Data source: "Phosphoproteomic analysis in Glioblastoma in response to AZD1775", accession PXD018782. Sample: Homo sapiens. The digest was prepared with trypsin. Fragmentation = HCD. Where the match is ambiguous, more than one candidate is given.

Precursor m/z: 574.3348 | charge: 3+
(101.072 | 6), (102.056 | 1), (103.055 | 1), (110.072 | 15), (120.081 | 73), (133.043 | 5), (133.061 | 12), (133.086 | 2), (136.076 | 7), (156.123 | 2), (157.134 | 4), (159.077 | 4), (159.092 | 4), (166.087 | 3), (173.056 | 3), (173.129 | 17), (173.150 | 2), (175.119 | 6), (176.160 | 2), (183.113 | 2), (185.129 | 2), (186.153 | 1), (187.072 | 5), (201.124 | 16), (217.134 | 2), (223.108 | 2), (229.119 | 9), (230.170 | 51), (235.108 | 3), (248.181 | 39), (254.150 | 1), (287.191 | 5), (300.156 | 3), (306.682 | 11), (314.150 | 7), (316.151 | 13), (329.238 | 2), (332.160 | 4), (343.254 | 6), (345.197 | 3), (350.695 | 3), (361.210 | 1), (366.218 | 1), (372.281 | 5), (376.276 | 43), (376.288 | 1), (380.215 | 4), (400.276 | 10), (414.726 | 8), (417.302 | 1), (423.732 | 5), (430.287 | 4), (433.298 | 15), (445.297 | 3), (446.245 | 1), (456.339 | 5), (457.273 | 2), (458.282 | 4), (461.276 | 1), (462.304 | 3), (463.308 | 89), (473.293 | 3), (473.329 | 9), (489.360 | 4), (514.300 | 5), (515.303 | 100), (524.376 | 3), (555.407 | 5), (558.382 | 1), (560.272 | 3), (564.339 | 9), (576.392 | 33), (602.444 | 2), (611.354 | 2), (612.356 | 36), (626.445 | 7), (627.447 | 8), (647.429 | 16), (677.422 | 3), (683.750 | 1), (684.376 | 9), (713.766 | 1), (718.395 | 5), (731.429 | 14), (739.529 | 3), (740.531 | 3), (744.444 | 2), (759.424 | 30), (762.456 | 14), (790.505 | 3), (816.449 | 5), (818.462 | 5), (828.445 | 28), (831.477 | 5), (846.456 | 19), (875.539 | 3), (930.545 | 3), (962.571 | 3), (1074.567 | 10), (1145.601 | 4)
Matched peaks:
376.276	y1
463.308	y2
576.392	y3
647.429	y4
762.456	y5
875.539	y6
962.571	y7
287.191	b1
400.276	b2
515.303	b3
612.356	b4
759.424	b5
846.456	b6
1074.567	b8
1145.601	b9
445.297	y2-H2O
558.382	y3-H2O
744.444	y5-H2O
828.445	b6-H2O
372.281	a2
731.429	a5
818.462	a6
157.134	internal AL-CO
159.077	internal DA-CO
173.129	internal SL-CO
183.113	internal SL-H2O
185.129	internal AL
187.072	internal DA
201.124	internal SL
229.119	internal ID
235.108	internal FS
300.156	internal LDA
314.150	internal PFS-H2O
316.151	internal SLD
332.160	internal PFS
560.272	internal PFSLD
120.081	Imm-F
230.170	intact tag
What it could be:
- [TMT6plex]-GIDPFSLDALSK[TMT6plex], 99%
Modifications: a TMT 6/10/11-plex tag on the N-terminus and a TMT 6/10/11-plex tag on K12; Molecular formula: C73[13C]8H131N15[15N]2O23; Theoretical neutral mass: 1719.9813 Da; Explained intensity: 70%; From protein: T-complex protein 1 subunit zeta (CCT6A, P40227); Position in protein: 296-307; Taxon: Homo sapiens; Measured neutral mass: 1719.983 Da; Residues whose order the peaks leave open: none